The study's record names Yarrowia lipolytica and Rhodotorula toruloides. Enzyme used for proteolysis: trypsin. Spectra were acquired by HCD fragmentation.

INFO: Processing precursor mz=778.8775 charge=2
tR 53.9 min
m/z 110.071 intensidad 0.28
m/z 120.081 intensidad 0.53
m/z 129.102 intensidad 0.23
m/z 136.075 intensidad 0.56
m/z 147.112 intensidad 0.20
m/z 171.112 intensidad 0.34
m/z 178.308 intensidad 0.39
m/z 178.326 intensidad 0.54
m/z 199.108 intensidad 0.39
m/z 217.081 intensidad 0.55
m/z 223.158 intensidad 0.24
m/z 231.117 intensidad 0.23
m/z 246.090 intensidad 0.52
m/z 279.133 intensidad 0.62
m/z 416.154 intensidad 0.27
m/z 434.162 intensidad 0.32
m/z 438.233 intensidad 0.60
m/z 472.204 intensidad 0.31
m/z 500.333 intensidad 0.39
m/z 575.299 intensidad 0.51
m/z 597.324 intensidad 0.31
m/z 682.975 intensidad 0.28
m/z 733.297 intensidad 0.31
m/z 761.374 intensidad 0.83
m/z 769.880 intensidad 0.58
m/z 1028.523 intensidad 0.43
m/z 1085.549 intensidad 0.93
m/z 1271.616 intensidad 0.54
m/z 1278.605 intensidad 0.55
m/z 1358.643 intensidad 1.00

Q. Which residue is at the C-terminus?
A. K = lysine.

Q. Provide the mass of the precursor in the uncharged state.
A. 1555.740 Da, i.e. (m/z − 1.00728) × 2.

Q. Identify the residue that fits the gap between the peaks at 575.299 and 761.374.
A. A difference of 186.075 is observed; it matches tryptophan (W), residue mass 186.079.

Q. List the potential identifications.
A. PTSGEGPGIWHGFSK - 99%

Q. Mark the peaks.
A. Imm-H at 110.071, Imm-F at 120.081, y1-H2O at 129.102, y1 at 147.112, a2 at 171.112, b2 at 199.108, y4 at 438.233, b5 at 472.204, y5 at 575.299, y6 at 761.374, precursor-H2O++ at 769.880, y9 at 1028.523, y10 at 1085.549, y12 at 1271.616, y13 at 1358.643

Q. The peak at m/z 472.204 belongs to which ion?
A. That peak, m/z 472.204, is b5: the first 5 residues (PTSGE), charge 1+.

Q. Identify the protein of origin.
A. RHTO0S20e02454g1_1 (RHTO0S_20e02454g, A0A061BFV1, Rhodotorula toruloides), residues 275 to 289; number of other genes with the same peptide: 3.

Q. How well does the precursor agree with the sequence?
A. Calculated m/z 778.8782 implies an error of -1.0 ppm.